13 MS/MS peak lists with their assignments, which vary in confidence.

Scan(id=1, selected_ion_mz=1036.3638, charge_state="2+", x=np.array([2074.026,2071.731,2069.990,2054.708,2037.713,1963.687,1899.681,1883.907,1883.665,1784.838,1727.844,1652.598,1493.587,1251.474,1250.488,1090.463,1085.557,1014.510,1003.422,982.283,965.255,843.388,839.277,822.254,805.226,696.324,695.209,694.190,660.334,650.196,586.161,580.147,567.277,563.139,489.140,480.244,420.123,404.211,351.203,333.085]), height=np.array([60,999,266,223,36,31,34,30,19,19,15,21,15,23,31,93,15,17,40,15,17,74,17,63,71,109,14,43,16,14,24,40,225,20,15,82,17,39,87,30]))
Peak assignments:
351.20	y3
480.24	y4
567.28	y5
696.32	y6
843.39	y7
1003.42	y8
1090.46	y9
1250.49	y10
1652.60	y13
1899.68	y15
333.09	b3
420.12	b4
580.15	b5
694.19	b6
822.25	b7
982.28	b8
805.23	b7-NH3
965.26	b8-NH3
2071.73	prec
Leading candidate: GDC(+57.02)SC(+57.02)NQC(+57.02)SC(+57.02)FESEFGK 99%
Formula: C80H118N24O33S4; Theoretical neutral mass: 2070.7176 Da; From protein: Integrin beta-5 (ITGB5, P18084); Species: Homo sapiens

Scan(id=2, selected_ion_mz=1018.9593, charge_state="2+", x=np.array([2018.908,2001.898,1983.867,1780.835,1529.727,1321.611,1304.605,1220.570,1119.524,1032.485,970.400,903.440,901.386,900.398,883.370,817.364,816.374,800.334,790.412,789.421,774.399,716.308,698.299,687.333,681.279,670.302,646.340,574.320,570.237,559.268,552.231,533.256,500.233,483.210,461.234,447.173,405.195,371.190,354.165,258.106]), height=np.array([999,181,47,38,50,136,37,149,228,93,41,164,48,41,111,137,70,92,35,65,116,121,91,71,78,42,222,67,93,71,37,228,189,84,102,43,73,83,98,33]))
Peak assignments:
405.20	y3
533.26	y4
646.34	y5
774.40	y6
903.44	y7
1032.49	y8
1119.52	y9
1220.57	y10
1321.61	y11
258.11	b2
371.19	b3
500.23	b4
716.31	b6
817.36	b7
354.17	b3-NH3
483.21	b4-NH3
570.24	b5-NH3
698.30	b6-H2O
800.33	b7-NH3
900.40	b8-H2O
901.39	b8-NH3
447.17	int(ESET)
Leading candidate: QEIESETTSEEQIQEEK 99%
Formula: C82H133N21O39; Theoretical neutral mass: 2035.9070 Da; From protein: Versican core protein (VCAN, P13611); Species: Homo sapiens

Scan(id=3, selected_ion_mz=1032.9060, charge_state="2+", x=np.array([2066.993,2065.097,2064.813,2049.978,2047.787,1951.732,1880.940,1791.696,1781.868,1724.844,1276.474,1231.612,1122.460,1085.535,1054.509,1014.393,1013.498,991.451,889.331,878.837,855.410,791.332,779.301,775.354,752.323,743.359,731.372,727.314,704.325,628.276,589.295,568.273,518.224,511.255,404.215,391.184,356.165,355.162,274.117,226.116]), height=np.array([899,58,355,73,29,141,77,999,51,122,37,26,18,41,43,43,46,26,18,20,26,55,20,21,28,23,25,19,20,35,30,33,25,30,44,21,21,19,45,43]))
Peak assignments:
391.18	y3
752.32	y6
1791.70	y14
1951.73	y15
274.12	b2
628.28	b5
791.33	b6
2064.81	prec
355.16	int(PQE)
518.22	int(PQEY)
779.30	int(PQEYTC(+57.02))
Leading candidate: IC(+57.02)PQEYTC(+57.02)C(+57.02)TTEMEDK 90%
Formula: C82H129N21O33S4; Theoretical neutral mass: 2063.7945 Da; From protein: Glypican-6 (GPC6, Q9Y625); Species: Homo sapiens

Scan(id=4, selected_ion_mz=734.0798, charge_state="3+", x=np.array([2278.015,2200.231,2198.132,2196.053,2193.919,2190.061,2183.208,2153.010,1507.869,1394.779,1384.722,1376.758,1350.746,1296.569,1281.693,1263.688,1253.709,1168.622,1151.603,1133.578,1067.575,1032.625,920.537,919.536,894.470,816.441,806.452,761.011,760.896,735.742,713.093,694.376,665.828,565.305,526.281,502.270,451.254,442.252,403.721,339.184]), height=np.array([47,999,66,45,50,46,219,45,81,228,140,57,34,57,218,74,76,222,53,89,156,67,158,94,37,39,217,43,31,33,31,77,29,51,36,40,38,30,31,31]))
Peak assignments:
1168.62	y10
1281.69	y11
1394.78	y12
806.45	b8
919.54	b9
1032.63	b10
1151.60	y10-NH3
1263.69	y11-H2O
1376.76	y12-H2O
2200.23	prec
Leading candidate: LPAELGPQLLHKIIDGIC(+57.02)GR 60%

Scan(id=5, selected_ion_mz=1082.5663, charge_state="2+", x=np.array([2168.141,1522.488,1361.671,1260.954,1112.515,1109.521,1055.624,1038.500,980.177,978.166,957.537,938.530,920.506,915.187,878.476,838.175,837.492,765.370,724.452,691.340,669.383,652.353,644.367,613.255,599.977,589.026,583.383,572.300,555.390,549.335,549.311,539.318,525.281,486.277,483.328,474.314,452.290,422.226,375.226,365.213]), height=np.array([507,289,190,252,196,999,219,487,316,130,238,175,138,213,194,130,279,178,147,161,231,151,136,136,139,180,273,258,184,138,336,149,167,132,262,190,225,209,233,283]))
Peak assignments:
765.37	y6
1038.50	y9
1109.52	y10
583.38	b6
1055.62	b11
452.29	b5-H2O
837.49	b9-H2O
938.53	b10-H2O
555.39	a6
Leading candidate: VLGSILNASTVAAAMC(+57.02)MVVTR 60%

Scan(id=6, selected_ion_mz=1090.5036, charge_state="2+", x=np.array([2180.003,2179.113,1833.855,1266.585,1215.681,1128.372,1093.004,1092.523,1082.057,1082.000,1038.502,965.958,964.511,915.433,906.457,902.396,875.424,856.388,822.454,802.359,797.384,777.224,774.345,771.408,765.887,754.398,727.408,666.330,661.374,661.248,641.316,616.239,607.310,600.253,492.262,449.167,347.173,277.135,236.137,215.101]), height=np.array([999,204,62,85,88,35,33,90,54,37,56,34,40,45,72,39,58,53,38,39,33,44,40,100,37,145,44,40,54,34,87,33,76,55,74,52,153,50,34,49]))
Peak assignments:
1266.59	y10
1833.86	y14
347.17	b3
641.32	b5
754.40	b6
1082.00	prec-NH3++
2180.00	prec
Leading candidate: FAQFFLC(+57.02)PLFDESC(+57.02)KDR 90%
Formula: C99H142N24O28S2; Theoretical neutral mass: 2178.9867 Da; From protein: Insulin-degrading enzyme (IDE, P14735); Species: Homo sapiens

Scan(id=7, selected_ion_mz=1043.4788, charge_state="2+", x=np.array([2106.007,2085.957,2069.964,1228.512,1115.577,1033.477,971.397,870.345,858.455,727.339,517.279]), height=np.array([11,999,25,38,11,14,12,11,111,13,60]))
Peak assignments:
517.28	y4
858.46	y7
1115.58	y9
870.35	b7
971.40	b8
1228.51	b10
2085.96	prec
Leading candidate: SQC(+57.02)LEDHTWAPPFPIC(+57.02)K 90%
Formula: C93H136N24O27S2; Theoretical neutral mass: 2084.9448 Da; From protein: C4b-binding protein beta chain (C4BPB, P20851); Species: Homo sapiens

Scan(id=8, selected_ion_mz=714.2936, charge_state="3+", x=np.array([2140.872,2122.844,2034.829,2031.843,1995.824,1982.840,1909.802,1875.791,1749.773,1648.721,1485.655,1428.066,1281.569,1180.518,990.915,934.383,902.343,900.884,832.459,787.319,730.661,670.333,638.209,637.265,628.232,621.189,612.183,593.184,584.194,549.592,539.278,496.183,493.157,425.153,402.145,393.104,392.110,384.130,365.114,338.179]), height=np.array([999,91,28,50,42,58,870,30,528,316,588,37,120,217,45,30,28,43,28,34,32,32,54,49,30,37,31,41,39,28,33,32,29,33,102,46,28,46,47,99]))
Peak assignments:
338.18	y2
1180.52	y9
1281.57	y10
1485.66	y12
1648.72	y13
1749.77	y14
1909.80	y15
990.92	y16++
392.11	b3
493.16	b4
902.34	b15++
638.21	b5-H2O
2140.87	prec
425.15	int(C(+57.02)TY)
496.18	int(AC(+57.02)TY)
Leading candidate: C(+57.02)AC(+57.02)TYGFTGPQC(+57.02)ERDYR 99%
Formula: C88H129N27O30S3; Theoretical neutral mass: 2139.8561 Da; From protein: Fibrillin-1 (FBN1, P35555); Species: Homo sapiens

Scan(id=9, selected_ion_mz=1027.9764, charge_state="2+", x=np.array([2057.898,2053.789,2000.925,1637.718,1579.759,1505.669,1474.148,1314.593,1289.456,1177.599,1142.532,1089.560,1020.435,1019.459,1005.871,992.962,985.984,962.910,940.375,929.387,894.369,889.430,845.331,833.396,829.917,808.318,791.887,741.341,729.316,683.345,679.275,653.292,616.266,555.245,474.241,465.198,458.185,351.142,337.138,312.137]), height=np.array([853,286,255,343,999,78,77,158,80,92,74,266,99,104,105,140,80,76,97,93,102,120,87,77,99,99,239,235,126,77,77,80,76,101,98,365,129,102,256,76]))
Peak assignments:
616.27	y4
1314.59	y10
1579.76	y13
741.34	b8
458.19	b5-H2O
555.25	b6-H2O
1019.46	prec-NH3++
Leading candidate: STGTEPPAPVPYQNYYDR 60%

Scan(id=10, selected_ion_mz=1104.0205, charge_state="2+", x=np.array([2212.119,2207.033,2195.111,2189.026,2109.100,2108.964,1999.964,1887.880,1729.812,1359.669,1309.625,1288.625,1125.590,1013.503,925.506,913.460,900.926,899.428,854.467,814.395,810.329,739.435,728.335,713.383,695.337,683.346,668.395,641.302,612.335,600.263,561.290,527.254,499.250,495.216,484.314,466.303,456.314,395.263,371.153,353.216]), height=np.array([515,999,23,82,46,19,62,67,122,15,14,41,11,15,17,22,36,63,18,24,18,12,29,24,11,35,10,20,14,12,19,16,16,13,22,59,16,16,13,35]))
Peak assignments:
695.34	y5
899.43	y7
1125.59	y9
495.22	b4
810.33	b7
2207.03	prec
Leading candidate: VHEEEDAGSQLIGFYDEIR 90%
Formula: C96H143N25O35; Theoretical neutral mass: 2206.0178 Da; From protein: Inter-alpha-trypsin inhibitor heavy chain H5 (ITIH5, Q86UX2); Species: Homo sapiens

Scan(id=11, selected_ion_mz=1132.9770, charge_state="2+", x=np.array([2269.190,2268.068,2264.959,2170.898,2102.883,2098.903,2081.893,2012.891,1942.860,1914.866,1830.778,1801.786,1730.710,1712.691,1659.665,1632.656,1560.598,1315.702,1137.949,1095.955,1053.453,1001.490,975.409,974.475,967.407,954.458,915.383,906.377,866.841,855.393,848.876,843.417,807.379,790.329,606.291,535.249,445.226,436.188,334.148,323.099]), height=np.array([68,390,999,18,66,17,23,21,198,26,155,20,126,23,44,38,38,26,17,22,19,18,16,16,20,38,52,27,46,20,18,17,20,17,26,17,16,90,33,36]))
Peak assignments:
323.10	y3
436.19	y4
535.25	y5
606.29	y6
790.33	b6
1560.60	b12
1659.67	b13
1730.71	b14
915.38	b15++
1942.86	b16
2102.88	b17
1712.69	b14-H2O
906.38	b15-H2O++
1914.87	a16
2264.96	prec
Leading candidate: FWGFHDC(+57.02)THQEDVAVIC(+57.02)SG 90%
Formula: C99H137N27O31S2; Theoretical neutral mass: 2263.9415 Da; From protein: CD5 antigen-like (CD5L, O43866); Species: Homo sapiens

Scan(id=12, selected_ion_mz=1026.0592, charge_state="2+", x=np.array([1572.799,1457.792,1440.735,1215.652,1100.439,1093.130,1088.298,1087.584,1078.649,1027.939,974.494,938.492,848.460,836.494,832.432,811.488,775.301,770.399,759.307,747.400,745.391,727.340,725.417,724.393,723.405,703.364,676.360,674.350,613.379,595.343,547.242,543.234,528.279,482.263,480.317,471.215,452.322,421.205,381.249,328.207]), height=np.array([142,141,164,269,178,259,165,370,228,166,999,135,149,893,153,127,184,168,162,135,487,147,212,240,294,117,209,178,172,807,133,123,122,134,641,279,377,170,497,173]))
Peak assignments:
482.26	b4
974.49	b8
1087.58	b9
1215.65	b10
Leading candidate: EVPRSYELLKPPPIC(+57.02)PR 90%
Formula: C93H151N25O25S; Theoretical neutral mass: 2050.1034 Da; From protein: Zinc finger protein Aiolos (IKZF3, Q9UKT9); Species: Homo sapiens

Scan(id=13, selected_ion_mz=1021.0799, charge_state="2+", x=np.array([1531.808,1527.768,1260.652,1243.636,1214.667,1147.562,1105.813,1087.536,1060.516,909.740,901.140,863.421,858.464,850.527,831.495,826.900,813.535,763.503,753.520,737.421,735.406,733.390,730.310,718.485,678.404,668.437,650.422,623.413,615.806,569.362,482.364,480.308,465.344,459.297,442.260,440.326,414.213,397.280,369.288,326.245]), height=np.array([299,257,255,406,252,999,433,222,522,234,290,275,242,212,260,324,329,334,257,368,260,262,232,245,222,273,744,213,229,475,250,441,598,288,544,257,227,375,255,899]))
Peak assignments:
459.30	y4
1060.52	y10
1147.56	y11
1260.65	y12
1531.81	y15
858.46	y17++
326.25	b3
397.28	b4
668.44	b7
442.26	y4-NH3
1243.64	y12-NH3
650.42	b7-H2O
763.50	b8-H2O
369.29	a4
Leading candidate: LLVALGTLISDDSNAVQLAK 90%
Formula: C90H157N23O30; Theoretical neutral mass: 2040.1467 Da; From protein: Phospholipase A-2-activating protein (PLAA, Q9Y263); Species: Homo sapiens

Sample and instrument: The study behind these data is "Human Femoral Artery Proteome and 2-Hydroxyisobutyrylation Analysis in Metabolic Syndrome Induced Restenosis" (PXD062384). Species sampled: Homo sapiens. Tissue ground in liquid nitrogen, lysed in Triton X-100 buffer with protease inhibitors, acetone precipitated, trypsin digested, reduced and alkylated, desalted on Strata X SPE; Khib peptide enrichment for the modification analysis; timsTOF Pro LC-MS/MS. The enzyme used for digestion was trypsin. Instrument = timsTOF Pro. The peak lists were processed by MaxQuant, which moves fragments of known charge to their 1+ m/z.